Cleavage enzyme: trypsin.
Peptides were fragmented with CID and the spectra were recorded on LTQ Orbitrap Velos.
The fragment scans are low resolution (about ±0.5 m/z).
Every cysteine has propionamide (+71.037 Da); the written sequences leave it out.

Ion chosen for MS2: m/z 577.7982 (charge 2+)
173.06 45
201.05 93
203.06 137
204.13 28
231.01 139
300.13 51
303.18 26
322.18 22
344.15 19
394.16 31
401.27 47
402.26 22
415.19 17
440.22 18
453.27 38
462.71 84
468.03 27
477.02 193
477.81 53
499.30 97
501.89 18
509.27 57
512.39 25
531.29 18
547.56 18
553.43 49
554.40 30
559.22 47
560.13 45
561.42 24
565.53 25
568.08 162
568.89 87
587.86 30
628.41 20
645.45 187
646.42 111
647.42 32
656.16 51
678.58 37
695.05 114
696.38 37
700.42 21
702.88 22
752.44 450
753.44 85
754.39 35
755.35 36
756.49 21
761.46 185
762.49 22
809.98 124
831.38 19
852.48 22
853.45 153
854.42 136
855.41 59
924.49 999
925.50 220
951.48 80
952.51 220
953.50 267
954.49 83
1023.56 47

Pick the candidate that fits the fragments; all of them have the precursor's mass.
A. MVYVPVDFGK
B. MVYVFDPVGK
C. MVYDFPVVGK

The answer is C. Match counts for b and y ions: 10 for A, 12 for B and 17 for C.

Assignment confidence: very strong
Ion assignments:
203.06  a2
204.13  y2
231.01  b2
303.18  y3
394.16  b3
402.26  y4
462.71  y8²⁺
499.30  y5
509.27  b4
512.39  y9²⁺
646.42  y6
647.42  y6 iso1
656.16  b5
761.46  y7
762.49  y7 iso1
852.48  b7
924.49  y8
925.50  y8 iso1
951.48  b8
1023.56  y9